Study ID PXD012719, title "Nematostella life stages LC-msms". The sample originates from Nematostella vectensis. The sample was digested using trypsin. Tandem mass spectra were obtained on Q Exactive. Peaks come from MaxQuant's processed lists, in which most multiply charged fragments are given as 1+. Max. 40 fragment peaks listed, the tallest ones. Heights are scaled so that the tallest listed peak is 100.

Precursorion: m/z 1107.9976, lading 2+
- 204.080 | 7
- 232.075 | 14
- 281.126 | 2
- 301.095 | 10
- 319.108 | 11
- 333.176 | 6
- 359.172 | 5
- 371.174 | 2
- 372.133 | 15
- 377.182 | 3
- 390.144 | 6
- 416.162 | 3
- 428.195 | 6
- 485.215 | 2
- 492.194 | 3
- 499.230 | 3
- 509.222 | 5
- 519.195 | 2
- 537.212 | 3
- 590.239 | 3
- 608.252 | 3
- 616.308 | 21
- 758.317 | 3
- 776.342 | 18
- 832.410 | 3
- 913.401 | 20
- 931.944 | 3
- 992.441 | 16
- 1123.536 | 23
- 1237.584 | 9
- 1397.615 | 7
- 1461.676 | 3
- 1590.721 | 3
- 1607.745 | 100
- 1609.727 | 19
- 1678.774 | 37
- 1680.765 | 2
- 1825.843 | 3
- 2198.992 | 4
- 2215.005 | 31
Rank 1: C[+57.0215]ASAFAPIC[+57.0215]NPIHC[+57.0215]PWGEK [high, 99%]
Mods: carbamidomethylation on C1, carbamidomethylation on C9 and carbamidomethylation on C14
Formula: C97H143N27O27S3
Theoretical neutral mass: 2213.9809 Da
Error: -0.1 ppm
Explained intensity: 76%
Protein: S-formylglutathione hydrolase (NEMVEDRAFT_v1g243067, A7S5U3)
Protein positions: 168-186
Organism: Nematostella vectensis
Neutral mass: 2213.981 Da
Peaks accounted for:
- a2, 204.08
- b2, 232.08
- b3-H2O, 301.10
- b3, 319.11
- y3, 333.18
- PIC[+57.0215] internal, 371.17
- b4-H2O, 372.13
- ASAF internal, 377.18
- b4, 390.14
- PIC[+57.0215]N internal, 485.22
- b5-H2O, 519.20
- b5, 537.21
- b6-H2O, 590.24
- b6, 608.25
- y5, 616.31
- y6-H2O, 758.32
- y6, 776.34
- y7, 913.40
- y9, 1123.54
- y10, 1237.58
- y11, 1397.62
- y13-NH3, 1590.72
- y13, 1607.75
- y14, 1678.77
- y15, 1825.84